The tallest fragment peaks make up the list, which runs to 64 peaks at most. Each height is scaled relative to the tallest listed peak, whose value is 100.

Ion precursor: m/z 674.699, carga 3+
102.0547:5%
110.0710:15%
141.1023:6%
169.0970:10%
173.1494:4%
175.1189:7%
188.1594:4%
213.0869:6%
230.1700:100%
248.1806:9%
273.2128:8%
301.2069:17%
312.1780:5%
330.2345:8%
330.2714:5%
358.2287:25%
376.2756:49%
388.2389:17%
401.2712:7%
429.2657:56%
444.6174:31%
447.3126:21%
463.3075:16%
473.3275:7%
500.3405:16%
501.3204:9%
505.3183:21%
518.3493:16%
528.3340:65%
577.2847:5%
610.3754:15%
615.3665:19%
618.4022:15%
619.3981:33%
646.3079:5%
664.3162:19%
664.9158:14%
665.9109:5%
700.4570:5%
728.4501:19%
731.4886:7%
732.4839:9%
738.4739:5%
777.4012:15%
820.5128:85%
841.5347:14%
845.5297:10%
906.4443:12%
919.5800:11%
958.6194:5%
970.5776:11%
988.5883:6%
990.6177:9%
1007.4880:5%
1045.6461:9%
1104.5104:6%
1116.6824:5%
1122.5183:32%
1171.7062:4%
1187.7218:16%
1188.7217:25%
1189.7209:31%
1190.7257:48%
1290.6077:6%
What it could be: {"(tmt)-MSESLETDPAITAAK(tmt)": 0.99}
Elemental formula: C81[13C]8H150N18[15N]2O30S
Theoretical neutral mass: 2021.0757 Da
Explained intensity: 35%
Source protein: Ras-related protein Rab-3C (Rab3c, P62824)
Location: 195-209
Measured neutral mass: 2021.075 Da
Peak labels:
y1	376.2756
y2	447.3126
y3	518.3493
y4	619.3981
y5	732.4839
b3	577.2847
b4	664.3162
b5	777.4012
b6	906.4443
b7	1007.4880
b8	1122.5183
b10	1290.6077
y3-H2O	500.3405
y3-NH3	501.3204
y5-NH3++	358.2287
b4-H2O	646.3079
b8-H2O	1104.5104
immonium E	102.0547
cleaved tag	230.1700

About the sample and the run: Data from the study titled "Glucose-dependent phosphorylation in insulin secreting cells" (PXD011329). Organism(s): Rattus norvegicus. Protease: trypsin. The peptides were measured on LTQ Orbitrap Elite.